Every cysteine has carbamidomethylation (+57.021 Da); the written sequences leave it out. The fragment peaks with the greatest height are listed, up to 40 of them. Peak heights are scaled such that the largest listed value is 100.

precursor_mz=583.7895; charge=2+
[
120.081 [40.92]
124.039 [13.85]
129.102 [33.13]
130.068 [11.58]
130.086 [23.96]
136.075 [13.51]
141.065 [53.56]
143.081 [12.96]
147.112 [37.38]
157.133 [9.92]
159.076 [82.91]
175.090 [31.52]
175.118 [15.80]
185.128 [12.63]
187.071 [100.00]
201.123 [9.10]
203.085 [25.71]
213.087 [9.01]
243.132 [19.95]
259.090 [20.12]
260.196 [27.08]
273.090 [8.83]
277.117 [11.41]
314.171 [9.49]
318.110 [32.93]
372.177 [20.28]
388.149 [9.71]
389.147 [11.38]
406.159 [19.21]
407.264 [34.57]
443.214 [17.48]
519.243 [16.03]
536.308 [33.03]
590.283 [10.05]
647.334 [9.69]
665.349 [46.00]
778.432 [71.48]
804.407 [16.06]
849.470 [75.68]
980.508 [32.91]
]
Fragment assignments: y_1+ +K = 147.112; y_2+ +L = 260.196; y_3+ +F = 407.264; y_4+ +E = 536.308; y_5+ +E = 665.349; y_6+ +L = 778.432; y_7+ +A = 849.470; y_8+ +M = 980.508; b_2+ +GE = 187.071; b_3+ +M = 318.110; b_4+ +A = 389.147; y_1-H2O+ = 129.102; y_1-NH3+ = 130.086; y_5-H2O+ = 647.334; a_2+ = 159.076; internal AL-CO = 157.133; internal MA-CO = 175.090; internal AL = 185.128; internal MA = 203.085; internal LE = 243.132; internal EE = 259.090; internal EF = 277.117; internal ALE = 314.171; internal LEE = 372.177; internal EEF-H2O = 388.149; internal EEF = 406.159; internal ALEE = 443.214; internal LEEF = 519.243; Imm-F = 120.081
Plausible peptides:
1. GEMALEEFLK [0.99]
Molecular formula: C52H83N11O17S | Theoretical neutral mass: 1165.5689 Da | Intensity explained: 84% | Bond coverage: 8 of 9 | Order not shown by the fragments: G1-E2

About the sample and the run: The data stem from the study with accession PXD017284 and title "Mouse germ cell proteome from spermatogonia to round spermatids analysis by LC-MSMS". Sample: Mus musculus. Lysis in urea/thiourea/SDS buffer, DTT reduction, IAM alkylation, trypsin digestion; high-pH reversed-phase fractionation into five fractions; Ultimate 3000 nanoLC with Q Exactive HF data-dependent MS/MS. Recorded for this sample: material: male germ cells; time: round spermatids; fraction: fraction 1. Proteins were subjected to digestion with trypsin. Spectra were recorded on Q Exactive HF using HCD fragmentation.